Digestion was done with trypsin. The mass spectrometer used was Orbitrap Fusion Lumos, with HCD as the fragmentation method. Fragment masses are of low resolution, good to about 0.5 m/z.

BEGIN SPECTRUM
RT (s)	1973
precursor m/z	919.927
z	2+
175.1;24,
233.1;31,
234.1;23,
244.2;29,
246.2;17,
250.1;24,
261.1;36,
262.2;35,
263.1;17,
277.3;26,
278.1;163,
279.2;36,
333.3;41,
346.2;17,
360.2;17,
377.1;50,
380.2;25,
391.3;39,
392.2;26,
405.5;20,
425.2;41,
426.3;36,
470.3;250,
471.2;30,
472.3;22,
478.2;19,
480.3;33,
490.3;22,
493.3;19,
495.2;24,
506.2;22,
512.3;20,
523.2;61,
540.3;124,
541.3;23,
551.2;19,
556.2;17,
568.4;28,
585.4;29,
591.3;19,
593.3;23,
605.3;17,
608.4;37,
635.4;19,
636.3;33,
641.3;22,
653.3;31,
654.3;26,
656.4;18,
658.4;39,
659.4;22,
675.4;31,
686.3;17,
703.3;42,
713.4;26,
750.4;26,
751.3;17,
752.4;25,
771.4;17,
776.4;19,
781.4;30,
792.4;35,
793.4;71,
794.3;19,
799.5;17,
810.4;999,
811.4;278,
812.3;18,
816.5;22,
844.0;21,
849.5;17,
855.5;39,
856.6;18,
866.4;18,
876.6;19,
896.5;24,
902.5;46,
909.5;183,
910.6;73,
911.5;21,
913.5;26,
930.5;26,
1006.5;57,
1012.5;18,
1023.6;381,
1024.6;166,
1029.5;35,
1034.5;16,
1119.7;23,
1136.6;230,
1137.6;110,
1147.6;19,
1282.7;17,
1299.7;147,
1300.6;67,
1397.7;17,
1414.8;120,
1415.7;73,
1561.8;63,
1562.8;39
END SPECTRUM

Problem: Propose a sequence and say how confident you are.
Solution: YNFDYLNVPQDHSAR
Certainty: confident, 99%

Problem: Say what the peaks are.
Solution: 175.1 [y1] | 246.2 [y2] | 250.1 [a2] | 261.1 [b2-17] | 278.1 [b2] | 333.3 [y3] | 425.2 [b3] | 470.3 [y4] | 471.2 [y4 M+1] | 523.2 [b4-17] | 540.3 [b4] | 541.3 [b4 M+1] | 585.4 [y5] | 675.4 [a5] | 686.3 [b5-17] | 703.3 [b5] | 713.4 [y6] | 781.4 [y13^2] | 792.4 [y7-18] | 793.4 [y7-17] | 794.3 [y7-17 M+1] | 810.4 [y7] | 811.4 [y7 M+1] | 816.5 [b6] | 902.5 [a7] | 909.5 [y8] | 910.6 [y8 M+1] | 913.5 [b7-17] | 930.5 [b7] | 1006.5 [y9-17] | 1023.6 [y9] | 1024.6 [y9 M+1] | 1029.5 [b8] | 1119.7 [y10-17] | 1136.6 [y10] | 1137.6 [y10 M+1] | 1299.7 [y11] | 1300.6 [y11 M+1] | 1414.8 [y12] | 1415.7 [y12 M+1] | 1561.8 [y13] | 1562.8 [y13 M+1]

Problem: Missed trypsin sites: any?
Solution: No site was missed.